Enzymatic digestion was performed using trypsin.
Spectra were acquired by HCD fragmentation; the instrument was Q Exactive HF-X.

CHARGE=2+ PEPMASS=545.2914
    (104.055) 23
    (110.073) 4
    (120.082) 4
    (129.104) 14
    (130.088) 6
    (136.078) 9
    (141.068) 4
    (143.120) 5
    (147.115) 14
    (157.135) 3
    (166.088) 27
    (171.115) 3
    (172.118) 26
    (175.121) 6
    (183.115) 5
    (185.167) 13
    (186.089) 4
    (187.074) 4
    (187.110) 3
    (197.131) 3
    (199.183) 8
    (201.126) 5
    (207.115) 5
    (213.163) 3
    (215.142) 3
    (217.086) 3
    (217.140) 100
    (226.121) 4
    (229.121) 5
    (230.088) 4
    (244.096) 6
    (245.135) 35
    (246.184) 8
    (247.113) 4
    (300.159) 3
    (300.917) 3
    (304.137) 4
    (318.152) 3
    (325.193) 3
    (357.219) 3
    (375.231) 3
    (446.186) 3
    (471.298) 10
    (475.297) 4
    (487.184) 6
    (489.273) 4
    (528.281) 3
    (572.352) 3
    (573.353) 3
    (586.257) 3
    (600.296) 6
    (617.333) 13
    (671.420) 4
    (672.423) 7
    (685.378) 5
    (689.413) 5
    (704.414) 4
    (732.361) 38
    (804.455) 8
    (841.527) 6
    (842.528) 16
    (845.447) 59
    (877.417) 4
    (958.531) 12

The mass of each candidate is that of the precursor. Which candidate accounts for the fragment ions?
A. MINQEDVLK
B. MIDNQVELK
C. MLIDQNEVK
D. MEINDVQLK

Answer: C
For the b and y ions, the match counts are 4 for A, 4 for B, 9 for C and 2 for D.

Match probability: 99%
Peak annotations:
M immonium 104.055
y1-H2O 129.104
y1-NH3 130.088
y1 147.115
internal-ID-CO 201.126
a2 217.140
internal-ID 229.121
internal-DQ 244.096
b2 245.135
y2 246.184
y3-H2O 357.219
y3 375.231
internal-DQNE 487.184
y4 489.273
y5 617.333
y6 732.361
y7 845.447
y8 958.531